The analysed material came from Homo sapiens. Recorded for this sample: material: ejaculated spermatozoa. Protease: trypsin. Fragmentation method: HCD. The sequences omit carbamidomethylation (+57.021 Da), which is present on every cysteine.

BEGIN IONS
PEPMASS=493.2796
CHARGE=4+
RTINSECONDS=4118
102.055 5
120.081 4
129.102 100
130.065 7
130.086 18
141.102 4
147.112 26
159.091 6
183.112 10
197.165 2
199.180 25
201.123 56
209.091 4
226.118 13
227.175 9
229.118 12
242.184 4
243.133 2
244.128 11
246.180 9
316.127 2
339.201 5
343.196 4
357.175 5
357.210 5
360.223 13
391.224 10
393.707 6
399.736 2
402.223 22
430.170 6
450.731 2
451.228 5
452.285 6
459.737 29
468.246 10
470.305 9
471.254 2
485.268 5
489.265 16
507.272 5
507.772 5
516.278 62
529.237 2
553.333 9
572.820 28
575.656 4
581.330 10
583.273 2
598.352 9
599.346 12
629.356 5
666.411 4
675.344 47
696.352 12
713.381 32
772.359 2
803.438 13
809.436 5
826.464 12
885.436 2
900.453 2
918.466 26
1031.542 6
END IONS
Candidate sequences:
- DLKLENLLLDKWENVK (prob. 99%)
Formula: C90H148N22O27 | Theoretical neutral mass: 1969.0884 Da | Matched intensity: 84% | Bond coverage: 12 of 15 | Taxon: Homo sapiens | Measured neutral mass: 1969.089 Da
Peak identities: 102.055 [imm(E)]; 129.102 [y1-H2O]; 130.086 [y1-NH3]; 147.112 [y1]; 159.091 [imm(W)]; 199.180 [internal LL-CO]; 201.123 [a2]; 227.175 [internal LL]; 229.118 [b2]; 242.184 [internal LK]; 243.133 [internal LE]; 244.128 [internal DK]; 246.180 [y2]; 316.127 [internal WE]; 339.201 [b3-H2O]; 343.196 [y3-NH3]; 357.175 [internal LEN]; 357.210 [b3]; 360.223 [y3]; 393.707 [y6-NH3 2+]; 402.223 [y6 2+]; 430.170 [internal WEN]; 450.731 [y7-H2O 2+]; 452.285 [b4-H2O]; 459.737 [y7 2+]; 471.254 [y4-H2O]; 485.268 [internal KLEN]; 489.265 [y4]; 507.272 [y8-H2O 2+]; 507.772 [y8-H2O 2+ isotope]; 516.278 [y8 2+]; 529.237 [internal WENV]; 572.820 [y9 2+]; 581.330 [y14 3+]; 629.356 [y10 2+]; 675.344 [y5]; 696.352 [b6-NH3]; 713.381 [b6]; 803.438 [y6]; 809.436 [b7-NH3]; 826.464 [b7]; 900.453 [y7-H2O]; 918.466 [y7]; 1031.542 [y8]